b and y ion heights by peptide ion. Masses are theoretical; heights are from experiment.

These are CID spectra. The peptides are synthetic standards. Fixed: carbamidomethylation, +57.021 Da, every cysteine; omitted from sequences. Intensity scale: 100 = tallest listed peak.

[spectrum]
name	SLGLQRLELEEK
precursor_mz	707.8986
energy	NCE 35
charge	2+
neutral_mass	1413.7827
mass | INTENSITY | label
201.123 | 1 | b2
258.145 | 25 | b3
276.155 | 18 | y2
328.198 | 1 | b6²⁺
371.229 | 1 | b4
384.740 | 1 | b7²⁺
405.198 | 6 | y3
449.261 | 1 | b8²⁺
458.759 | 1 | y7²⁺
499.287 | 3 | b5
518.282 | 29 | y4
522.788 | 2 | y8²⁺
579.330 | 5 | y9²⁺
607.841 | 35 | y10²⁺
634.846 | 5 | b11²⁺
647.325 | 6 | y5
655.389 | 9 | b6
664.383 | 5 | y11²⁺
760.409 | 5 | y6
768.473 | 10 | b7
897.515 | 64 | b8
916.510 | 6 | y7
1010.599 | 33 | b9
1044.568 | 8 | y8
1139.642 | 100 | b10
1157.652 | 3 | y9
1214.674 | 9 | y10
1268.684 | 48 | b11

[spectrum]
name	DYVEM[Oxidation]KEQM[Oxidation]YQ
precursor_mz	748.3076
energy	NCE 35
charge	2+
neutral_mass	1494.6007
mass | INTENSITY | label
279.098 | 27 | b2
310.140 | 52 | y2
378.166 | 27 | b3
457.175 | 32 | y3
507.209 | 15 | b4
559.728 | 15 | y8²⁺
585.234 | 24 | y4
593.741 | 23 | b9²⁺
609.263 | 84 | y9²⁺
654.244 | 37 | b5
675.273 | 72 | b10²⁺
690.794 | 22 | y10²⁺
714.276 | 21 | y5
782.339 | 15 | b6
842.371 | 44 | y6
911.382 | 31 | b7
989.407 | 47 | y7
1039.440 | 56 | b8
1118.449 | 81 | y8
1186.475 | 100 | b9
1217.518 | 8 | y9
1349.539 | 66 | b10

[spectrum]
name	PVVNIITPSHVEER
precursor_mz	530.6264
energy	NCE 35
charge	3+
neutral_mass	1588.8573
mass | INTENSITY | label
175.119 | 3 | y1
197.128 | 13 | b2
217.106 | 1 | y3²⁺
296.197 | 6 | b3
304.162 | 12 | y2
335.169 | 3 | y5²⁺
378.685 | 1 | y6²⁺
410.240 | 7 | b4
427.212 | 32 | y7²⁺
433.204 | 5 | y3
477.736 | 25 | y8²⁺
523.324 | 15 | b5
532.273 | 1 | y4
534.278 | 1 | y9²⁺
579.338 | 4 | b11²⁺
590.820 | 9 | y10²⁺
636.408 | 6 | b6
643.859 | 10 | b12²⁺
647.841 | 27 | y11²⁺
669.331 | 3 | y5
697.375 | 100 | y12²⁺
708.380 | 3 | b13²⁺
737.456 | 5 | b7
746.910 | 13 | y13²⁺
756.363 | 2 | y6
834.508 | 1 | b8
853.416 | 24 | y7
921.540 | 1 | b9
954.464 | 12 | y8
1058.599 | 1 | b10
1067.548 | 5 | y9
1180.632 | 1 | y10
1294.675 | 1 | y11

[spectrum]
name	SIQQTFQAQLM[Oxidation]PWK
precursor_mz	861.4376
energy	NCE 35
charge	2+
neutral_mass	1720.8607
mass | INTENSITY | label
329.182 | 5 | b3
333.192 | 5 | y2
430.245 | 95 | y3
445.234 | 1 | y7²⁺
457.241 | 4 | b4
509.263 | 1 | y8²⁺
558.288 | 15 | b5
577.280 | 51 | y4
582.797 | 2 | y9²⁺
633.321 | 3 | y10²⁺
690.364 | 34 | y5
697.350 | 6 | y11²⁺
705.357 | 14 | b6
761.380 | 51 | y12²⁺
818.423 | 44 | y6
833.415 | 24 | b7
889.460 | 49 | y7
904.452 | 16 | b8
1017.519 | 46 | y8
1032.511 | 17 | b9
1145.595 | 35 | b10
1164.587 | 42 | y9
1265.635 | 24 | y10
1292.630 | 100 | b11
1389.683 | 1 | b12
1393.693 | 15 | y11
1521.752 | 1 | y12
1575.762 | 14 | b13

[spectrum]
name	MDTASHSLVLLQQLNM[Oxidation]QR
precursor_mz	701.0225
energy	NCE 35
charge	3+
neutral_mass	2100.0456
mass | INTENSITY | label
247.075 | 4 | b2
282.632 | 5 | y4²⁺
303.178 | 17 | y2
322.129 | 6 | b6²⁺
339.174 | 6 | y5²⁺
348.122 | 3 | b3
403.203 | 8 | y6²⁺
419.159 | 3 | b4
422.187 | 4 | b8²⁺
450.213 | 30 | y3
467.232 | 18 | y7²⁺
471.721 | 10 | b9²⁺
506.192 | 17 | b5
523.774 | 17 | y8²⁺
528.263 | 30 | b10²⁺
564.256 | 100 | y4
580.316 | 22 | y9²⁺
584.805 | 37 | b11²⁺
629.850 | 45 | y10²⁺
643.250 | 30 | b6
648.834 | 71 | b12²⁺
677.340 | 80 | y5
686.392 | 33 | y11²⁺
712.864 | 39 | b13²⁺
730.282 | 13 | b7
798.438 | 21 | y13²⁺
805.398 | 41 | y6
826.427 | 27 | b15²⁺
841.954 | 14 | y14²⁺
843.367 | 16 | b8
877.473 | 16 | y15²⁺
899.945 | 70 | b16²⁺
933.457 | 43 | y7
942.435 | 42 | b9
963.974 | 57 | b17²⁺
985.510 | 10 | y17²⁺
1046.541 | 4 | y8
1055.519 | 28 | b10
1168.603 | 13 | b11
1296.662 | 6 | b12

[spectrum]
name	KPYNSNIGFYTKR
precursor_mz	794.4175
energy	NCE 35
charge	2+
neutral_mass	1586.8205
mass | INTENSITY | label
226.155 | 1 | b2
303.214 | 2 | y2
386.211 | 1 | y6²⁺
389.218 | 3 | b3
404.262 | 3 | y3
409.214 | 1 | b7²⁺
437.725 | 1 | b8²⁺
503.261 | 2 | b4
511.259 | 1 | b9²⁺
543.291 | 1 | y9²⁺
567.325 | 8 | y4
590.293 | 2 | b5
600.312 | 5 | y10²⁺
643.314 | 1 | b11²⁺
681.844 | 21 | y11²⁺
704.336 | 3 | b6
707.362 | 1 | b12²⁺
714.393 | 6 | y5
730.370 | 100 | y12²⁺
771.415 | 43 | y6
817.420 | 8 | b7
874.442 | 2 | b8
884.499 | 12 | y7
998.542 | 13 | y8
1021.510 | 4 | b9
1085.574 | 18 | y9
1184.573 | 4 | b10
1199.617 | 39 | y10
1285.621 | 4 | b11
1362.680 | 22 | y11
1413.716 | 15 | b12
1459.733 | 13 | y12

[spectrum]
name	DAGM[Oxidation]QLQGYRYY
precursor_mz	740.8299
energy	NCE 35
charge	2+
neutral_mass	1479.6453
mass | INTENSITY | label
244.093 | 2 | b3
345.145 | 28 | y2
391.128 | 8 | b4
425.198 | 1 | y6²⁺
481.740 | 1 | y7²⁺
501.246 | 100 | y3
519.187 | 9 | b5
568.761 | 41 | b10²⁺
619.287 | 9 | y9²⁺
632.271 | 39 | b6
647.798 | 35 | y10²⁺
650.293 | 97 | b11²⁺
664.309 | 21 | y4
683.316 | 6 | y11²⁺
721.330 | 89 | y5
760.329 | 28 | b7
817.351 | 9 | b8
849.389 | 60 | y6
962.473 | 39 | y7
980.414 | 54 | b9
1090.532 | 17 | y8
1136.515 | 57 | b10
1237.567 | 1 | y9
1294.589 | 2 | y10
1299.579 | 2 | b11

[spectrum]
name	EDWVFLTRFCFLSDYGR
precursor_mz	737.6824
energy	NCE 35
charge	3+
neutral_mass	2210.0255
mass | INTENSITY | label
232.140 | 1 | y2
245.077 | 1 | b2
255.619 | 1 | y4²⁺
299.135 | 1 | y5²⁺
395.204 | 10 | y3
429.211 | 3 | y7²⁺
431.156 | 10 | b3
510.231 | 17 | y4
524.267 | 9 | b8²⁺
530.225 | 7 | b4
582.761 | 3 | y9²⁺
597.263 | 38 | y5
660.811 | 23 | y10²⁺
677.293 | 10 | b5
677.816 | 10 | b10²⁺
710.347 | 23 | y6
711.335 | 54 | y11²⁺
751.350 | 8 | b11²⁺
767.877 | 43 | y12²⁺
790.377 | 5 | b6
807.892 | 15 | b12²⁺
841.411 | 100 | y13²⁺
851.408 | 6 | b13²⁺
857.415 | 16 | y7
890.946 | 34 | y14²⁺
891.425 | 34 | b7
908.922 | 3 | b14²⁺
983.985 | 12 | y15²⁺
990.453 | 2 | b15²⁺
1017.446 | 10 | y8
1041.499 | 1 | y16²⁺
1047.526 | 4 | b8
1164.514 | 9 | y9
1194.594 | 3 | b9
1320.615 | 1 | y10
1354.625 | 1 | b10
1501.693 | 1 | b11
1614.777 | 1 | b12

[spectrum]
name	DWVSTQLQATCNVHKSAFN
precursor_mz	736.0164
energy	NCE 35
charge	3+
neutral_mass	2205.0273
mass | INTENSITY | label
280.129 | 1 | y2
302.114 | 16 | b2
351.166 | 1 | y3
352.180 | 1 | y6²⁺
401.182 | 7 | b3
438.198 | 1 | y4
458.735 | 1 | y8²⁺
488.214 | 2 | b4
538.751 | 2 | y9²⁺
566.293 | 1 | y5
589.262 | 4 | b5
589.275 | 4 | y10²⁺
624.793 | 6 | y11²⁺
688.822 | 7 | y12²⁺
703.352 | 3 | y6
717.320 | 6 | b6
745.364 | 8 | y13²⁺
802.421 | 1 | y7
809.394 | 8 | y14²⁺
830.404 | 2 | b7
859.918 | 17 | y15²⁺
884.925 | 1 | b15²⁺
903.434 | 100 | y16²⁺
916.464 | 1 | y8
928.441 | 1 | b16²⁺
952.968 | 93 | y17²⁺
958.463 | 1 | b8
963.960 | 1 | b17²⁺
1029.500 | 2 | b9
1037.494 | 5 | b18²⁺
1046.007 | 1 | y18²⁺
1076.494 | 1 | y9
1130.548 | 1 | b10
1177.542 | 2 | y10
1248.579 | 1 | y11
1290.578 | 1 | b11
1376.638 | 1 | y12
1404.621 | 1 | b12
1489.722 | 1 | y13
1503.690 | 1 | b13

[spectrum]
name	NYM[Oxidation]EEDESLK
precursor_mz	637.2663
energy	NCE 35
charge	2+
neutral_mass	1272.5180
mass | INTENSITY | label
260.197 | 4 | y2
278.114 | 15 | b2
296.153 | 1 | y5²⁺
347.229 | 12 | y3
360.674 | 5 | y6²⁺
425.149 | 25 | b3
425.195 | 25 | y7²⁺
476.271 | 16 | y4
498.713 | 13 | y8²⁺
554.192 | 13 | b4
580.245 | 58 | y9²⁺
591.298 | 21 | y5
683.234 | 6 | b5
720.341 | 28 | y6
798.261 | 8 | b6
849.384 | 80 | y7
927.304 | 7 | b7
996.419 | 100 | y8
1014.336 | 4 | b8
1127.420 | 6 | b9
1159.482 | 2 | y9

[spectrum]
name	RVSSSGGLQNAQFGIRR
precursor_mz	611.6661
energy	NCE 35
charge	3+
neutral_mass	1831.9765
mass | INTENSITY | label
175.119 | 3 | y1
251.166 | 4 | y4²⁺
256.177 | 2 | b2
259.140 | 2 | b5²⁺
287.651 | 1 | b6²⁺
316.162 | 2 | b7²⁺
324.701 | 6 | y5²⁺
331.220 | 5 | y2
343.209 | 3 | b3
372.704 | 5 | b8²⁺
388.730 | 1 | y6²⁺
424.248 | 6 | y7²⁺
430.241 | 4 | b4
436.733 | 6 | b9²⁺
444.304 | 3 | y3
481.270 | 7 | y8²⁺
493.754 | 8 | b10²⁺
501.326 | 9 | y4
517.273 | 7 | b5
529.273 | 22 | b11²⁺
545.299 | 4 | y9²⁺
574.294 | 7 | b6
593.302 | 46 | b12²⁺
601.841 | 37 | y10²⁺
630.352 | 5 | y11²⁺
631.316 | 54 | b7
648.394 | 11 | y5
658.863 | 6 | y12²⁺
666.836 | 2 | b13²⁺
695.347 | 71 | b14²⁺
702.379 | 7 | y13²⁺
744.400 | 25 | b8
751.889 | 12 | b15²⁺
776.453 | 7 | y6
789.411 | 45 | y15²⁺
829.940 | 80 | b16²⁺
838.945 | 100 | y16²⁺
847.490 | 3 | y7
872.458 | 18 | b9
961.533 | 4 | y8
986.501 | 6 | b10
1057.538 | 7 | b11
1089.591 | 1 | y9
1185.597 | 4 | b12
1316.718 | 1 | y12
1332.666 | 2 | b13
1389.687 | 1 | b14
1403.750 | 1 | y13
1502.771 | 1 | b15

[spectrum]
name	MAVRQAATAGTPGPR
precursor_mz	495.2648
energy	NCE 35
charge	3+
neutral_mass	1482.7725
mass | INTENSITY | label
175.119 | 5 | y1
203.085 | 6 | b2
213.627 | 17 | y4²⁺
229.631 | 1 | b4²⁺
264.150 | 2 | y5²⁺
272.172 | 2 | y2
292.661 | 2 | y6²⁺
293.660 | 1 | b5²⁺
302.153 | 1 | b3
328.180 | 3 | y7²⁺
329.179 | 12 | b6²⁺
329.193 | 12 | y3
364.697 | 31 | b7²⁺
378.704 | 13 | y8²⁺
414.222 | 7 | y9²⁺
415.221 | 53 | b8²⁺
426.246 | 100 | y4
450.740 | 77 | b9²⁺
458.254 | 8 | b4
479.250 | 29 | b10²⁺
527.294 | 17 | y5
529.774 | 53 | b11²⁺
578.301 | 6 | b12²⁺
584.315 | 88 | y6
586.313 | 8 | b5
591.821 | 3 | y12²⁺
641.355 | 11 | y13²⁺
655.338 | 17 | b14²⁺
655.352 | 17 | y7
657.350 | 11 | b6
676.873 | 4 | y14²⁺
728.387 | 29 | b7
756.400 | 15 | y8
827.437 | 2 | y9
829.435 | 7 | b8
900.472 | 2 | b9
957.493 | 2 | b10
1058.541 | 4 | b11

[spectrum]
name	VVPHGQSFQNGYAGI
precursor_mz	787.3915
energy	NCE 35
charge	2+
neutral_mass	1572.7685
mass | INTENSITY | label
260.160 | 4 | y3
296.197 | 1 | b3
353.188 | 1 | b7²⁺
423.224 | 2 | y4
433.256 | 2 | b4
480.245 | 2 | y5
490.277 | 2 | b5
547.773 | 2 | b10²⁺
576.283 | 5 | b11²⁺
594.288 | 27 | y6
618.336 | 6 | b6
639.797 | 4 | y12²⁺
657.815 | 29 | b12²⁺
688.323 | 100 | y13²⁺
693.333 | 45 | b13²⁺
705.368 | 11 | b7
722.347 | 40 | y7
852.436 | 10 | b8
869.415 | 4 | y8
956.447 | 5 | y9
980.495 | 16 | b9
1084.506 | 3 | y10
1094.538 | 9 | b10
1141.527 | 3 | y11
1151.559 | 6 | b11
1278.586 | 1 | y12
1314.623 | 20 | b12
1375.639 | 8 | y13
1385.660 | 2 | b13
1442.681 | 1 | b14
1474.707 | 1 | y14